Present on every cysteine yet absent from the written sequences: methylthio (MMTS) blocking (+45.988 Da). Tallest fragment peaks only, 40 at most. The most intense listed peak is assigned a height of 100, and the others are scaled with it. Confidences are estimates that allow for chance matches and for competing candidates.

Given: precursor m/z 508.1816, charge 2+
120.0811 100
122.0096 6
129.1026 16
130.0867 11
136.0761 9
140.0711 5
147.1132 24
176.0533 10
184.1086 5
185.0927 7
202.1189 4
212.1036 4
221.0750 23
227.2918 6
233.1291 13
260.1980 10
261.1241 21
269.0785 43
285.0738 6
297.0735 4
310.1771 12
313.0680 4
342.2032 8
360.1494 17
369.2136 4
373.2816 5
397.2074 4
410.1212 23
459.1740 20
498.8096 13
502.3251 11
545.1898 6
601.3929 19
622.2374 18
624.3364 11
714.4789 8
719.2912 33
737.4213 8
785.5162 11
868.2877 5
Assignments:
Imm-F: 120.0811
y1-18: 129.1026
y1-17: 130.0867
Imm-Y: 136.0761
y1: 147.1132
int. PY-28: 233.1291
int. PY: 261.1241
a2: 269.0785
int. YC-28: 285.0738
b2: 297.0735
y2: 310.1771
int. YC: 313.0680
y5^2: 360.1494
int. CPY: 410.1212
y3: 459.1740
y4: 622.2374
y5: 719.2912
y6: 868.2877
Suggested sequence: FCPYCYK, confident, 99%
Chemical formula: C46H62N8O10S4
Precursor error: +1.4 ppm
Protein: Large ribosomal subunit protein bL33c (rpl33, P56796)
Protein positions: 51-57
Species: Arabidopsis thaliana
Observed mass: 1014.349 Da
Order taken from the database: none

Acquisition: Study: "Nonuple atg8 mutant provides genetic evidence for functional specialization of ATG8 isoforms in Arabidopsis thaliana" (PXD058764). The specimen is from Arabidopsis thaliana. Sample conditions: strain: Col-0; material: seedlings, 7-day-old; extract: streptavidin pull-down of biotinylated proteins, on-bead trypsin digest. Enzyme used for proteolysis: trypsin. Acquisition details: instrument Orbitrap Exploris 480, fragmentation HCD.